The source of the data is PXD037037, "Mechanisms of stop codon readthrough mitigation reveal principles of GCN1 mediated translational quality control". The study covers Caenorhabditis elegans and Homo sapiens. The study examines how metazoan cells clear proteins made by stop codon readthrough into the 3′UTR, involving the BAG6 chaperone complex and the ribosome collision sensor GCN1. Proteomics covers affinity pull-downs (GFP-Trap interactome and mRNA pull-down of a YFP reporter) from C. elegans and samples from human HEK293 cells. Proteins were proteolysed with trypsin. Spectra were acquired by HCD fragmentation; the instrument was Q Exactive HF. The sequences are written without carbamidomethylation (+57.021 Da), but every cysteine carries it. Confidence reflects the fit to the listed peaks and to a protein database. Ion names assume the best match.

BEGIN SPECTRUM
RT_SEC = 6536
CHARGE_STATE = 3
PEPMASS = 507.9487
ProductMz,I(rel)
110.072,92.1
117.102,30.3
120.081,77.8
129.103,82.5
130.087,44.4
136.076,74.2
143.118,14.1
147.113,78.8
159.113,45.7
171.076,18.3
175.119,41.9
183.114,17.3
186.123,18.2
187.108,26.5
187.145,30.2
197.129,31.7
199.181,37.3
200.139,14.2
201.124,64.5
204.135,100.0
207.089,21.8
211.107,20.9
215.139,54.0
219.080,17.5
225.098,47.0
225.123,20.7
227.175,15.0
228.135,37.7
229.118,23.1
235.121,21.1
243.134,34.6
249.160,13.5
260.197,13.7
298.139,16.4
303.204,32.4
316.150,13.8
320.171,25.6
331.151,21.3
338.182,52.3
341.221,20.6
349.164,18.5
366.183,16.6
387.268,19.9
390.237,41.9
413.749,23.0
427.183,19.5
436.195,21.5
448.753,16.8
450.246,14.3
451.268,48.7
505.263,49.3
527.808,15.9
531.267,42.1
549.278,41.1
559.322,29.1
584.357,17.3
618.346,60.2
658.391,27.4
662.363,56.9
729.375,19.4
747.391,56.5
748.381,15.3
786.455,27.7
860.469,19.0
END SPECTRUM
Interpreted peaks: {"147.113": "y1+", "204.135": "y2+", "303.204": "y3+", "390.237": "y4+", "505.263": "y5+", "618.346": "y6+", "747.391": "y7+", "860.469": "y8+", "349.164": "b3+", "436.195": "b4+", "549.278": "b5+", "662.363": "b6+", "129.103": "y1-H2O+", "130.087": "y1-NH3+", "186.123": "y2-H2O+", "187.108": "y2-NH3+", "729.375": "y7-H2O+", "331.151": "b3-H2O+", "531.267": "b5-H2O+", "298.139": "int(LDS-H2O)", "316.150": "int(LDS)", "320.171": "int(HSI-H2O)", "338.182": "int(HSI)", "451.268": "int(HSII)", "110.072": "H immonium"}
Leading candidate: NPHSIIIELDSVGK
Chance of being right: 0.99
Modifications: none
Calculated mass: 1520.8199 Da
Mass error: +2.9 ppm
Share of listed intensity explained: 49%
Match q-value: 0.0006
Residues whose order the peaks leave open: N1-H3